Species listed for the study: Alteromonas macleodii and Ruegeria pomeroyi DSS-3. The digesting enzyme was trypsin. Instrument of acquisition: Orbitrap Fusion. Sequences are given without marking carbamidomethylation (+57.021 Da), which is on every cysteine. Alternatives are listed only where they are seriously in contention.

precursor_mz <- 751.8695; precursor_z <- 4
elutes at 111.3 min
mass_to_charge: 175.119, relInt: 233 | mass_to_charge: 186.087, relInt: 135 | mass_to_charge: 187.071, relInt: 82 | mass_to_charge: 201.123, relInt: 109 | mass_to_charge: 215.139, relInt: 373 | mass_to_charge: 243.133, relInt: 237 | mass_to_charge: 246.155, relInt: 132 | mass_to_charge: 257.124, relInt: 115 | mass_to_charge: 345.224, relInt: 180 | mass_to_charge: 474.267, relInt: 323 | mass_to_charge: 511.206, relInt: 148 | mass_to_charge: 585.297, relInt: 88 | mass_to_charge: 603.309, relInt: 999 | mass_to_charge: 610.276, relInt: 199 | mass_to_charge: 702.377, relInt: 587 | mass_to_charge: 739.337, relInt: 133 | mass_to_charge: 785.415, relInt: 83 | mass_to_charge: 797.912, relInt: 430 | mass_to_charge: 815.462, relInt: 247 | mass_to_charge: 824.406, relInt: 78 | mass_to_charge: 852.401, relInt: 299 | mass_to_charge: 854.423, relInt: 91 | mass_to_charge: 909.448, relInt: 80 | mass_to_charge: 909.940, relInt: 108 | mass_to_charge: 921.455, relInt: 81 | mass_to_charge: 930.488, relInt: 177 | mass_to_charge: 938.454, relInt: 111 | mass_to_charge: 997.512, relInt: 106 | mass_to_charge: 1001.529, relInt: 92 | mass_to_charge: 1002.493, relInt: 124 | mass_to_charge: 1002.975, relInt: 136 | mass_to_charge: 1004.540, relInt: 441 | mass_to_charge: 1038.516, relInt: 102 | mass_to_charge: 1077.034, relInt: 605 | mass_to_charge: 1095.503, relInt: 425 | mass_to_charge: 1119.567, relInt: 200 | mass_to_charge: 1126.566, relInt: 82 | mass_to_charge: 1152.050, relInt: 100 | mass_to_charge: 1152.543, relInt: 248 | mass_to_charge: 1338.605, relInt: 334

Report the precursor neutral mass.
The value is 3003.449 Da, the product of (m/z − 1.00728) and 4.

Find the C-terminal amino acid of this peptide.
R, arginine.

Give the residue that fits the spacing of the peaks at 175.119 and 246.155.
Delta = 71.036; match: alanine (A) (residue mass 71.037).

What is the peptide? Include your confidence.
LEGNMAHVPSWRPDVQGEADLVEEVAR, firm, 99%

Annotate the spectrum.
175.119 (y(1)), 186.087 (internal QG), 187.071 (internal EG), 215.139 (a(2)), 243.133 (b(2)), 246.155 (y(2)), 345.224 (y(3)), 474.267 (y(4)), 585.297 (y(5)-H2O), 603.309 (y(5)), 702.377 (y(6)), 815.462 (y(7)), 824.406 (a(8)), 852.401 (b(8)), 909.448 (b(16)++), 921.455 (y(25)+++), 930.488 (y(8)), 1001.529 (y(9)), 1077.034 (y(19)++), 1095.503 (b(20)++), 1126.566 (y(20)++), 1152.050 (b(21)++), 1152.543 (b(21)++ iso1)

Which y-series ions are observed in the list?
y1, y2, y3, y4, y5, y6, y7, y8, y9, y19, y20 and y25.

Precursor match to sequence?
Theoretical m/z = 751.8700, thus error = -0.7 ppm.

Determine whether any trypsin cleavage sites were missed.
Missed sites: 0.